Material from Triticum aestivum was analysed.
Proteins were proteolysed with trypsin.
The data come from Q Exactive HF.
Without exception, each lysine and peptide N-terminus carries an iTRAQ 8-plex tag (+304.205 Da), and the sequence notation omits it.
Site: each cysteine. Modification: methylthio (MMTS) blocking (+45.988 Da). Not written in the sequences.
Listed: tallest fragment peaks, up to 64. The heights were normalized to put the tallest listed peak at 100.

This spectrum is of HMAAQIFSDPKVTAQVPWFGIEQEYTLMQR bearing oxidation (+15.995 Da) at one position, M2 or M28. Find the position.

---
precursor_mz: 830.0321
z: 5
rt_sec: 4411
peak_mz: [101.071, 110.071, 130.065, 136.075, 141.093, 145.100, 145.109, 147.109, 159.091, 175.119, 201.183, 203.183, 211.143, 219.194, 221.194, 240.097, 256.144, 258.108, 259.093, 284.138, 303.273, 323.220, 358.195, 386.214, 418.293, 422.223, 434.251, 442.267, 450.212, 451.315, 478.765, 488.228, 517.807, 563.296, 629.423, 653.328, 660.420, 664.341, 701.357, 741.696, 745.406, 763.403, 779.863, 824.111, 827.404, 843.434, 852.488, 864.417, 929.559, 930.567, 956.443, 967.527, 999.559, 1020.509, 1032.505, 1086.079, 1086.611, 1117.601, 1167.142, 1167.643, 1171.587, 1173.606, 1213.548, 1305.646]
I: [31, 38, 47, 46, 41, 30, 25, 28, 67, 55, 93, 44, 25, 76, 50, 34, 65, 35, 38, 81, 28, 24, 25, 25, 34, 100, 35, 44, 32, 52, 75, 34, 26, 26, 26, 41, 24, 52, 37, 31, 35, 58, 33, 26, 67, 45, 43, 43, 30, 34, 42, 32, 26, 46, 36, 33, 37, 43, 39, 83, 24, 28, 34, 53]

Modification site M28, peptide HMAAQIFSDPKVTAQVPWFGIEQEYTLM(+15.99)QR. Fits M28, not M2: b5^2+ at 422.223, b6^2+ at 478.765 and y6 at 827.404.

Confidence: 0.99
Annotation: y1 175.119; y3 450.212; y4 563.296; y5 664.341; y6 827.404; y7 956.443; y9 1213.548; y27^5+ 701.357; b1 442.267; b4^2+ 358.195; b5 843.434; b5^2+ 422.223; b6^2+ 478.765; b9 1305.646; b9^2+ 653.328; b12^2+ 967.527; b15^2+ 1117.601; b15^3+ 745.406; b16^2+ 1167.142; y3-CH4SO 386.214; y6-CH4SO 763.403; y8-CH4SO 1020.509; b8-NH3 1173.606; internal PWFG 488.228; internal PKV 629.423; imm(Q) 101.071; imm(H) 110.071; imm(Y) 136.075; imm(W) 159.091; b16^2+ 13C 1167.643